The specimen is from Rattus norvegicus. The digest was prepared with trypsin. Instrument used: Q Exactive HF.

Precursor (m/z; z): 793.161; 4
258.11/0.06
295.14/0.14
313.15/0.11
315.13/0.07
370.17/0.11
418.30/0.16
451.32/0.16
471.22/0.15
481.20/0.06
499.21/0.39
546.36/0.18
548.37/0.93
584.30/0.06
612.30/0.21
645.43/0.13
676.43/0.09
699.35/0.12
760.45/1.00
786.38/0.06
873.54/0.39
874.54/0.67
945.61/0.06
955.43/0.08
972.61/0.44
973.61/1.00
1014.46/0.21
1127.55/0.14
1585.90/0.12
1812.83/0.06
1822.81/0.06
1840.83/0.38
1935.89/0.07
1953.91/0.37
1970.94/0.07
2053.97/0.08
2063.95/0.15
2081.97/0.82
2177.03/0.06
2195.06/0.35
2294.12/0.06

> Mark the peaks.
548.37 = y2, 2081.97 = b16, 1840.83 = b14, 1953.91 = b15, 2195.06 = b17, 1014.46 = b6, 451.32 = y1, 2063.95 = b16-H2O, 1127.55 = b7, 699.35 = b3, 676.43 = y4, 2053.97 = a16, 1935.89 = b15-H2O, 2294.12 = b18, 1822.81 = b14-H2O, 258.11 = int AEG, 2177.03 = b17-H2O, 1812.83 = a14, 786.38 = b4

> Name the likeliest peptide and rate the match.
(tmtpro)-C(cam)YASNNLGTAMSHEIQLVAEGAPK(tmtpro)
Probability: 99%

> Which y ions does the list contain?
y1, y2 and y4.

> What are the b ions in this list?
b3, b4, b6, b7, b14, b15, b16, b17 and b18.

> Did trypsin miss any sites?
Zero.

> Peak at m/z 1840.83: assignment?
m/z 1840.83 = b14; the first 14 residues (CYASNNLGTAMSHE), charge 1+.